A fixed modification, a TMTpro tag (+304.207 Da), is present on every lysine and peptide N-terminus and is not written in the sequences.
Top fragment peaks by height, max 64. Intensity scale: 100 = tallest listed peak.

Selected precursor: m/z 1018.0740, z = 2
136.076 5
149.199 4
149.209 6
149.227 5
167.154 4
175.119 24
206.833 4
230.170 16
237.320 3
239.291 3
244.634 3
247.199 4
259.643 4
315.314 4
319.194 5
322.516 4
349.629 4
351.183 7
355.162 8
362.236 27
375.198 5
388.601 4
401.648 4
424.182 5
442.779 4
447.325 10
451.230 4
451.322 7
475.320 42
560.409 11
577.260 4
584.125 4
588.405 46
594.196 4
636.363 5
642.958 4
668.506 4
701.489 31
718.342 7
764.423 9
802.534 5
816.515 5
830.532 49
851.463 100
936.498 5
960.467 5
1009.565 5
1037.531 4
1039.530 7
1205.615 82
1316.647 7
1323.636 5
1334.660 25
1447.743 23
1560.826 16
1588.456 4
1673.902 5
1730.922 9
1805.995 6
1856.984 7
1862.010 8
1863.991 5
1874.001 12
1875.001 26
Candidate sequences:
1) GLLIEPAAN[+0.9840]SYLLAER (prob. 99%)
Modifications: deamidation on N9
Monoisotopic mass: 2034.1322 Da
Taxon: Mus musculus
Assigned peaks:
* 851.463 = y7
* 1205.615 = y11
* 830.532 = b5
* 588.405 = b3
* 475.320 = b2
* 701.489 = b4
* 362.236 = b1
* 1334.660 = y12
* 175.119 = y1
* 1447.743 = y13
* 1560.826 = y14
* 560.409 = a3
* 447.325 = a2
* 764.423 = y6
* 355.162 = internal PAAN[+0.9840]
* 1316.647 = y12-H2O
* 1009.565 = precursor-NH3^2
* 1673.902 = y15
* 375.198 = y3
* 136.076 = imm. Y
* 802.534 = a5
* 1037.531 = y9

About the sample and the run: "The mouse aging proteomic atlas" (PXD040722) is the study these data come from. Sample organism: Mus musculus. Proteins were proteolysed with trypsin. The mass spectrometer used for acquisition was Orbitrap Fusion Lumos.